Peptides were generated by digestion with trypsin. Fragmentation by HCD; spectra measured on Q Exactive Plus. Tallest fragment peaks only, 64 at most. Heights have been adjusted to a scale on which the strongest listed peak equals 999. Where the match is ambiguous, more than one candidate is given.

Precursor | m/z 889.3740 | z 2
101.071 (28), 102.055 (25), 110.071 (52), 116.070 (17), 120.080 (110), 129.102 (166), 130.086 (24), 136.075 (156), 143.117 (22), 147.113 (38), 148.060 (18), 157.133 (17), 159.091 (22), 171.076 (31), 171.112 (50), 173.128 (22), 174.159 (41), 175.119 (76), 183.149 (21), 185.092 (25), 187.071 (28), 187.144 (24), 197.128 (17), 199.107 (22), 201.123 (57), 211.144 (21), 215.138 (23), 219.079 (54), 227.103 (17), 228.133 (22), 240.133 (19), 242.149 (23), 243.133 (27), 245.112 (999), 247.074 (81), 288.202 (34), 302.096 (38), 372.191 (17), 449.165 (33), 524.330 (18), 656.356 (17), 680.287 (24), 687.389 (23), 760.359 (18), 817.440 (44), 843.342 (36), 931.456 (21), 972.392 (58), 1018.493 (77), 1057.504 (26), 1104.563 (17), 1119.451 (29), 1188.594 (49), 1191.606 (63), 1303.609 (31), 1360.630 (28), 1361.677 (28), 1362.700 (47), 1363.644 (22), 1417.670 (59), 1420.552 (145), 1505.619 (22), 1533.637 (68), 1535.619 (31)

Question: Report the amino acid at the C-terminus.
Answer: E (glutamate).

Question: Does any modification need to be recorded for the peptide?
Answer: No reportable modification.

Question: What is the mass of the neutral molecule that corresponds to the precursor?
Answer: The expression (m/z − 1.00728) × 2 evaluates to 1776.733 Da.

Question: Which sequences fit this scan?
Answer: KDDGTYYEFGEDIPE
ID confidence: 0.99

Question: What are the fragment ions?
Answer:
ion	m/z
imm. E	102.055
imm. F	120.080
imm. Y	136.075
y1	148.060
int(IP-28)	183.149
int(GE)	187.071
int(IP)	211.144
b2-17	227.103
y2	245.112
int(GED)	302.096
int(FGED)	449.165
b6	680.287
b7	843.342
b8	972.392
b9	1119.451
b12	1420.552
b13	1533.637

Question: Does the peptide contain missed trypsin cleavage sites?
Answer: Yes; the enzyme missed 1, after K1.